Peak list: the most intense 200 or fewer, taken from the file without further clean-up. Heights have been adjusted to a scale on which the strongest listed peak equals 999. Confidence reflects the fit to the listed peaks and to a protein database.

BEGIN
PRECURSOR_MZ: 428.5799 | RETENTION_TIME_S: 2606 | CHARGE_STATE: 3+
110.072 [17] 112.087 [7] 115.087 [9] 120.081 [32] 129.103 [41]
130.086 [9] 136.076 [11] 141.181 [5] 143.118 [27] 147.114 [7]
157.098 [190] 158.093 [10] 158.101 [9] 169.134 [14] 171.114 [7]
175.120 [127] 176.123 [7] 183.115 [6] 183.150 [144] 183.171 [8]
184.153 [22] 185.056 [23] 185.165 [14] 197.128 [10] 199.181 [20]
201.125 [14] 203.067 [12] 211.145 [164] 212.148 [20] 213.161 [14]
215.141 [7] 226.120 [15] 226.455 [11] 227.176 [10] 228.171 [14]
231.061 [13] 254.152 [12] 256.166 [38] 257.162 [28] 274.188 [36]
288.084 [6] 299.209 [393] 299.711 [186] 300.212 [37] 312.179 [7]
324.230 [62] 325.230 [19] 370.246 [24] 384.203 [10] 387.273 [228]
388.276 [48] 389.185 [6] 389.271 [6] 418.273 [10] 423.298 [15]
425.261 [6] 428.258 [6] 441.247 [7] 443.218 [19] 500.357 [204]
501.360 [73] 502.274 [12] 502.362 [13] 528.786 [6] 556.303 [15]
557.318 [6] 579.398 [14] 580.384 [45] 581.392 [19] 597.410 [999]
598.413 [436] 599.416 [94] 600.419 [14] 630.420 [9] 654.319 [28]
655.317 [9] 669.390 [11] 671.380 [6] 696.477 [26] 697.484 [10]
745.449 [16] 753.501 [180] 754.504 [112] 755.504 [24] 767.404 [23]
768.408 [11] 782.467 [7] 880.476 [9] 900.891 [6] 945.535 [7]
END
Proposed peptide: LPQYLILHMR
Confidence in the match: firm
Not ruled out: none in contention
Monoisotopic mass: 1282.7220 Da; Precursor mass error: -3.2 ppm; Matched intensity: 13%; Backbone bonds with an ion: 7 of 9; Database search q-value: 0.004; Residues whose order the peaks leave open: L1-P2, H8-M9
Peak labels: 175.12 (y1 +R), 443.22 (y3 +HM), 556.30 (y4 +L), 669.39 (y5 +I), 782.47 (y6 +L), 945.54 (y7 +Y), 211.15 (b2 +LP), 502.27 (b4 +QY), 158.09 (y1-NH3), 528.79 (y8-NH3++), 183.15 (a2), 110.07 (H immonium), 112.09 (R-NH3 immonium), 136.08 (Y immonium), 176.12 (y1 isotope), 184.15 (a2 isotope), 212.15 (b2 isotope)

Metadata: Digest: trypsin. The technique used to fragment the peptides was HCD.